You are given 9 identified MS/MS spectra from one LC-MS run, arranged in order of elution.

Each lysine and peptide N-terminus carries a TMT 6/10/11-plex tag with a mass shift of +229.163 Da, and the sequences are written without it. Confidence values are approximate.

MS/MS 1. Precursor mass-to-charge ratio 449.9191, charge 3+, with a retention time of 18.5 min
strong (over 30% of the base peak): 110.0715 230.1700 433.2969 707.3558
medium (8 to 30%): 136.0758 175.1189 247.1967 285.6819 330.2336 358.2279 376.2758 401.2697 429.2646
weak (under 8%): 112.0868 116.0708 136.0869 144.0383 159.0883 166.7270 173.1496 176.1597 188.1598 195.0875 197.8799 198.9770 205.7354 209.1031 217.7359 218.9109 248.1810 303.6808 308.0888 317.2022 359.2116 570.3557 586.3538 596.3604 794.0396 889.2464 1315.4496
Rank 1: QAYDAHGK, 99%
Measured neutral mass: 1346.735 Da
Peak identities: immonium H = 110.0715, immonium Y = 136.0758, internal HG = 195.0875, internal AH = 209.1031, cleaved tag = 230.1700, y3++ = 285.6819, a1 = 330.2336, b1 = 358.2279, y1 = 376.2758, a2 = 401.2697, b2 = 429.2646, y2 = 433.2969, y3 = 570.3557, b4 = 707.3558

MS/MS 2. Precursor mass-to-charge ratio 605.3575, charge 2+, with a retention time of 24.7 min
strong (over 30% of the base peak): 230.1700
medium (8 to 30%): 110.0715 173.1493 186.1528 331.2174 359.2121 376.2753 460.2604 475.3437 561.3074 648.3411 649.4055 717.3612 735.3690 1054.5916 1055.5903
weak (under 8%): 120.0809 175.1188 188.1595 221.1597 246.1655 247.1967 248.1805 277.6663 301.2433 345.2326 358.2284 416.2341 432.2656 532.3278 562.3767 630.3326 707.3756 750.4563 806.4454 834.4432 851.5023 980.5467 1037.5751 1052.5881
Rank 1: ETTSSVK, 99%
Measured neutral mass: 1208.700 Da
Peak identities: cleaved tag = 230.1700, a1 = 331.2174, b1 = 359.2121, y1 = 376.2753, a2 = 432.2656, b2 = 460.2604, y2 = 475.3437, b3 = 561.3074, y3 = 562.3767, b4-H2O = 630.3326, b4 = 648.3411, y4 = 649.4055, a5 = 707.3756, b5-H2O = 717.3612, b5 = 735.3690, y5 = 750.4563, a6 = 806.4454, b6 = 834.4432, y6 = 851.5023

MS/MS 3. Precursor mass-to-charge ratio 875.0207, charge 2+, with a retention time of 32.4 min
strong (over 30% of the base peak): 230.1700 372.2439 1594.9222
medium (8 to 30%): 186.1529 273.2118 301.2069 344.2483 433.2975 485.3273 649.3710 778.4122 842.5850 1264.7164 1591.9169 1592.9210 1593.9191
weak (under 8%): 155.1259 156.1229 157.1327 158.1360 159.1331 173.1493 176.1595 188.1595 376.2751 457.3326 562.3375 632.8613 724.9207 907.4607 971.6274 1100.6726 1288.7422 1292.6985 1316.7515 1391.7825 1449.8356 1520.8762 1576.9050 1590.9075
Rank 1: AAIKEESEGK, 99%
Measured neutral mass: 1748.027 Da
Peak identities: cleaved tag = 230.1700, a1 = 273.2118, b1 = 301.2069, a2 = 344.2483, b2 = 372.2439, y1 = 376.2751, y2 = 433.2975, a3 = 457.3326, b3 = 485.3273, y3 = 562.3375, y7++ = 632.8613, y4 = 649.3710, y9++ = 724.9207, y5 = 778.4122, b4 = 842.5850, y6 = 907.4607, b5 = 971.6274, b6 = 1100.6726, y7 = 1264.7164, a8 = 1288.7422, b8 = 1316.7515

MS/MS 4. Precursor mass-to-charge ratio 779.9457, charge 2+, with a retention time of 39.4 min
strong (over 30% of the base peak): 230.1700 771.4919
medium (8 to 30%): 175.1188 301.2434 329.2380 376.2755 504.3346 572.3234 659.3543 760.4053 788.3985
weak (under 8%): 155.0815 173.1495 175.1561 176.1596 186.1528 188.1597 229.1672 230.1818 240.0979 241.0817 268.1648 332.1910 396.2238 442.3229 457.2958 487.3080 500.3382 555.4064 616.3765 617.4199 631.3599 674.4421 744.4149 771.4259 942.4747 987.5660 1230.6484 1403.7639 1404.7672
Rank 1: VQDSEPGLQK, 99%
Measured neutral mass: 1557.877 Da
Peak identities: internal PG = 155.0815, cleaved tag = 230.1700, internal PGL = 268.1648, a1 = 301.2434, b1 = 329.2380, y1 = 376.2755, internal PGLQ = 396.2238, b2 = 457.2958, y2-NH3 = 487.3080, y2 = 504.3346, b3 = 572.3234, y3 = 617.4199, a4 = 631.3599, b4 = 659.3543, y4 = 674.4421, a5 = 760.4053, parent-NH3++ = 771.4259, y5 = 771.4919, b5 = 788.3985, b7 = 942.4747, y7 = 987.5660, y9 = 1230.6484

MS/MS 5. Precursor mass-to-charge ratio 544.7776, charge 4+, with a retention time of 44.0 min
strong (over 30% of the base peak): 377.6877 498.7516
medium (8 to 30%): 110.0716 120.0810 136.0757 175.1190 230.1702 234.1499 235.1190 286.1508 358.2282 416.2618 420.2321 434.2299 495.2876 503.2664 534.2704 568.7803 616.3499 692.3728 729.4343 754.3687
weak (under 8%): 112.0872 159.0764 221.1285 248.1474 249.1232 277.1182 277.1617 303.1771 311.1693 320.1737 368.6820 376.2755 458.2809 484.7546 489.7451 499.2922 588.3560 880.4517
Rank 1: QHSGDIEASAASTFEIQR, 99%
Measured neutral mass: 2175.081 Da
Peak identities: immonium H = 110.0716, immonium R-NH3 = 112.0872, immonium F = 120.0810, internal AS = 159.0764, y1 = 175.1190, internal TF-CO = 221.1285, cleaved tag = 230.1702, b2++ = 248.1474, internal TF = 249.1232, internal FE = 277.1182, y2-NH3 = 286.1508, y2 = 303.1771, b4-H2O++ = 311.1693, b4++ = 320.1737, b1 = 358.2282, b5-H2O++ = 368.6820, b5++ = 377.6877, y3 = 416.2618, b6++ = 434.2299, b7-H2O++ = 489.7451, b2 = 495.2876, b7++ = 498.7516, b8++ = 534.2704, b9-H2O++ = 568.7803, y5 = 692.3728, b5 = 754.3687, y7 = 880.4517

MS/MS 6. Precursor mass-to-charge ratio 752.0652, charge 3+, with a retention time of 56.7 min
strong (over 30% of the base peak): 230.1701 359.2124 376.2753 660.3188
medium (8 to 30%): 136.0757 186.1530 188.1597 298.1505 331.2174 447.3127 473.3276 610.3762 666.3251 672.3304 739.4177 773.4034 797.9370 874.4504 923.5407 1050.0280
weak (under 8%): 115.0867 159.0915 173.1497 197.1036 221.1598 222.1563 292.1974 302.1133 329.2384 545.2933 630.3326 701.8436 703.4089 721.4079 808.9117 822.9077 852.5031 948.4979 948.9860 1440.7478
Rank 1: EWDITGREDAIEYAK, 99%
Measured neutral mass: 2253.174 Da
Peak identities: immonium Y = 136.0757, immonium W = 159.0915, cleaved tag = 230.1701, internal WD = 302.1133, a1 = 331.2174, b1 = 359.2124, y1 = 376.2753, y2 = 447.3127, b2 = 545.2933, y3 = 610.3762, b3 = 660.3188, b9++ = 666.3251, b10++ = 701.8436, y4-H2O = 721.4079, y4 = 739.4177, b4 = 773.4034, y12++ = 797.9370, b12++ = 822.9077, y5 = 852.5031, b5 = 874.4504, y6 = 923.5407

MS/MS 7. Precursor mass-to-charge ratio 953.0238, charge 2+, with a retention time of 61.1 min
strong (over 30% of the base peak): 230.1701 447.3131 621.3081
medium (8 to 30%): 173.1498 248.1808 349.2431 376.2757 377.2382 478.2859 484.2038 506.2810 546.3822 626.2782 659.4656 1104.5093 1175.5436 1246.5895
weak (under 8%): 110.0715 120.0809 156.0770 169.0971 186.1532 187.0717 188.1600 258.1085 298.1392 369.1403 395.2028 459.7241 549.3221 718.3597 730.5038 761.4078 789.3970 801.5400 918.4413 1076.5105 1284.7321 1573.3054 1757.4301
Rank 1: FEDPAEGEAALVAK, 99%
Measured neutral mass: 1904.033 Da
Peak identities: immonium F = 120.0809, internal PA = 169.0971, internal EG = 187.0717, cleaved tag = 230.1701, internal AEG = 258.1085, internal PAE = 298.1392, a1 = 349.2431, y1 = 376.2757, b1 = 377.2382, y2 = 447.3131, a2 = 478.2859, internal PAEGE = 484.2038, b2 = 506.2810, y3 = 546.3822, b3 = 621.3081, y4 = 659.4656, b4 = 718.3597, y5 = 730.5038, a5 = 761.4078, b5 = 789.3970, y6 = 801.5400, b6 = 918.4413, a8 = 1076.5105, b8 = 1104.5093, b9 = 1175.5436, b10 = 1246.5895, y11 = 1284.7321

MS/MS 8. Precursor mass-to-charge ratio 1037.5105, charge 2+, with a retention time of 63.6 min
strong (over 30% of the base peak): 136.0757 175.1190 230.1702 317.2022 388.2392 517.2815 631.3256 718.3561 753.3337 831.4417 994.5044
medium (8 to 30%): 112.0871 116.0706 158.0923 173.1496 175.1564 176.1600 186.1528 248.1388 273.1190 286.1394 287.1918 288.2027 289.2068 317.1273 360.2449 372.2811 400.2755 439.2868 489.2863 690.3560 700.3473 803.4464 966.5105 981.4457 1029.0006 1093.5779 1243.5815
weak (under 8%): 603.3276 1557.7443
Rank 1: SAENSLYVVEGMQFDR, 99%
Measured neutral mass: 2073.006 Da
Peak identities: immonium R-NH3 = 112.0871, immonium Y = 136.0757, y1-NH3 = 158.0923, y1 = 175.1190, cleaved tag = 230.1702, y2-NH3 = 273.1190, internal VEG = 286.1394, a1 = 289.2068, internal GMQ = 317.1273, b1 = 317.2022, a2 = 360.2449, b2 = 388.2392, a3 = 489.2863, b3 = 517.2815, a4 = 603.3276, b4 = 631.3256, b5-H2O = 700.3473, b5 = 718.3561, y6 = 753.3337, a6 = 803.4464, b6 = 831.4417, a7 = 966.5105, y8 = 981.4457, b7 = 994.5044, parent-NH3++ = 1029.0006, b8 = 1093.5779, y10 = 1243.5815, y13 = 1557.7443

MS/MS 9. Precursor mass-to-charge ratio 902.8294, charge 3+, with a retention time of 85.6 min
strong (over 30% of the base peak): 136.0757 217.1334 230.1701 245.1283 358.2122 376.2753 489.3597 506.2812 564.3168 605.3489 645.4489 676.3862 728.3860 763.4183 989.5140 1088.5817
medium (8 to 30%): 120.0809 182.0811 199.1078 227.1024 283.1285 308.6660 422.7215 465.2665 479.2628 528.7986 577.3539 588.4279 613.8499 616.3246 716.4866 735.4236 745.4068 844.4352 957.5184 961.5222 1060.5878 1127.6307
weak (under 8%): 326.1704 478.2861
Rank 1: EFVASPEVPFIVDDSEAGVLK, 99%
Measured neutral mass: 2705.466 Da
Peak identities: immonium F = 120.0809, internal PE-CO = 199.1078, internal PF-CO = 217.1334, internal PE = 227.1024, cleaved tag = 230.1701, internal PF = 245.1283, internal PEV = 326.1704, internal PFI = 358.2122, y1 = 376.2753, a2 = 478.2861, y2 = 489.3597, b2 = 506.2812, a3 = 577.3539, y3 = 588.4279, b3 = 605.3489, y4 = 645.4489, b4 = 676.3862, y5 = 716.4866, a5 = 735.4236, b5-H2O = 745.4068, b5 = 763.4183, a7 = 961.5222, b7 = 989.5140, a8 = 1060.5878, b8 = 1088.5817

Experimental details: The sample derives from Lathyrus oleraceus subsp. oleraceus. Sample conditions: material: seed protein isolate. Peptides were generated by digestion with trypsin. The fragmentation method was HCD, and the measurements were made on Q Exactive.